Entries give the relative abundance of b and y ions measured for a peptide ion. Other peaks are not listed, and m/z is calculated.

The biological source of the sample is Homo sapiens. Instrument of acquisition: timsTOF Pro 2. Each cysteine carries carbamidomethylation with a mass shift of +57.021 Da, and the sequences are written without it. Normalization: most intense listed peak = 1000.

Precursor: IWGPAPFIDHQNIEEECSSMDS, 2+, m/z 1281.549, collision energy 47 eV
525.282/1000 [b5]  686.212/973 [y6]
1186.424/270 [y10]  1489.759/297 [b13]
1618.801/595 [b14]

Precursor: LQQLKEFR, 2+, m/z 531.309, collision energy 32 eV
242.150/803 [b2]  322.187/288 [y2]
370.208/159 [b3]  451.230/492 [y3]
579.325/682 [y4]  611.388/212 [b5]
692.409/1000 [y5]  740.430/167 [b6]
820.468/561 [y6]  887.499/371 [b7]
948.526/182 [y7]

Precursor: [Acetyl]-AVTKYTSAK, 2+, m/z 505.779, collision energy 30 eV
218.150/280 [y2]  305.182/153 [y3]
406.230/606 [y4]  442.266/253 [b4]
569.293/1000 [y5]  697.388/653 [y6]
706.377/140 [b6]  798.436/720 [y7]
864.446/340 [b8]  897.504/67 [y8]

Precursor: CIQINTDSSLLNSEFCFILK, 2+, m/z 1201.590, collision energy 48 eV
515.265/960 [b4]  680.380/200 [y5]
730.355/1000 [b6]  1157.566/640 [y9]
1245.614/200 [b11]

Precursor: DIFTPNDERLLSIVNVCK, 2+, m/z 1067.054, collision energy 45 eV
307.143/646 [y2]  477.234/1000 [b4]
520.255/696 [y4]  619.323/494 [y5]
819.439/139 [y7]  1088.501/266 [b9]
1314.669/722 [b11]  1330.751/127 [y11]
1514.785/139 [b13]  1656.874/620 [y14]

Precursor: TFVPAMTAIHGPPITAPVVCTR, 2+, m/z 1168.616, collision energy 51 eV
348.192/343 [b3]  535.266/1000 [y4]
731.387/914 [y6]  932.491/600 [b9]
1069.550/343 [b10]  1210.661/714 [y11]
1267.683/914 [y12]  1404.742/800 [y13]

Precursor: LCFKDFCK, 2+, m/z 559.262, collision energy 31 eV
307.143/765 [y2]  454.212/574 [y3]
569.239/400 [y4]  664.312/104 [b5]
697.334/217 [y5]  844.402/1000 [y6]
971.411/96 [b7]  1004.433/391 [y7]

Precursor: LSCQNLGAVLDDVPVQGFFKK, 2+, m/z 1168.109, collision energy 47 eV
361.154/161 [b3]  603.255/709 [b5]
716.340/436 [b6]  754.425/161 [y6]
844.398/387 [b8]  950.546/532 [y8]
1056.551/161 [b10]  1171.578/1000 [b11]
1385.673/177 [b13]  1392.752/1000 [y12]
1562.858/161 [y14]

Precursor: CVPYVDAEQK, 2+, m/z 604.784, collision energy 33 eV
275.171/1000 [y2]  404.214/268 [y3]
475.251/474 [y4]  590.278/423 [y5]
689.346/237 [y6]  852.410/103 [y7]
934.398/103 [b8]  949.463/495 [y8]

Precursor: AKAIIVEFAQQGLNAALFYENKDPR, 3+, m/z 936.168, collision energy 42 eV
272.172/868 [y2]  384.261/226 [b4]
387.199/425 [y3]  497.345/1000 [b5]
515.294/453 [y4]  596.413/547 [b6]
600.343/349 [b11^2+]  629.337/198 [y5]
725.456/94 [b7]  777.936/104 [b15^2+]
804.412/104 [y14^2+]  872.524/557 [b8]
921.442/425 [y7]  932.471/387 [y16^2+]
943.561/208 [b9]  967.990/500 [y17^2+]
1068.511/245 [y8]  1106.045/94 [y19^2+]
1155.579/236 [y20^2+]  1181.595/632 [y9]
1199.678/113 [b11]  1212.121/387 [y21^2+]
1252.632/292 [y10]  1256.700/141 [b12]
1268.166/198 [b23^2+]  1268.663/368 [y22^2+]
1304.182/245 [y23^2+]  1323.669/217 [y11]
1607.818/104 [y14]

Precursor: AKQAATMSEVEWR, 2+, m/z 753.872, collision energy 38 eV
328.198/451 [b3]  399.235/1000 [b4]
470.272/634 [b5]  490.241/598 [y3]
589.309/720 [y4]  702.360/598 [b7]
718.352/476 [y5]  789.392/622 [b8]
805.384/659 [y6]  918.435/329 [b9]
936.424/281 [y7]  1017.503/439 [b10]
1037.472/342 [y8]  1108.509/524 [y9]
1179.546/744 [y10]  1307.605/890 [y11]

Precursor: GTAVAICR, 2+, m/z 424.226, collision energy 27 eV
175.119/342 [y1]  230.114/182 [b3]
329.182/235 [b4]  335.150/267 [y2]
448.234/230 [y3]  513.303/208 [b6]
519.271/1000 [y4]  618.339/562 [y5]
689.376/321 [y6]

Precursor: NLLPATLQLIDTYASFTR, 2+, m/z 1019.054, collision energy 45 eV
228.134/169 [b2]  341.218/1000 [b3]
423.235/145 [y3]  438.271/122 [b4]
509.308/64 [b5]  510.267/256 [y4]
581.304/122 [y5]  610.356/64 [b6]
723.440/169 [b7]  744.367/140 [y6]
845.415/116 [y7]  851.499/180 [b8]
960.442/308 [y8]  964.583/279 [b9]
1073.526/58 [y9]  1077.667/291 [b10]
1186.610/145 [y10]  1314.669/140 [y11]
1427.753/267 [y12]  1599.838/151 [y14]
1696.891/215 [y15]

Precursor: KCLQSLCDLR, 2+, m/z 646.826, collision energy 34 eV
288.203/732 [y2]  289.133/267 [b2]
402.217/314 [b3]  403.230/302 [y3]
563.261/663 [y4]  617.308/116 [b5]
676.345/384 [y5]  730.392/302 [b6]
763.377/1000 [y6]  891.435/244 [y7]
1004.519/372 [y8]  1005.449/291 [b8]
1164.550/151 [y9]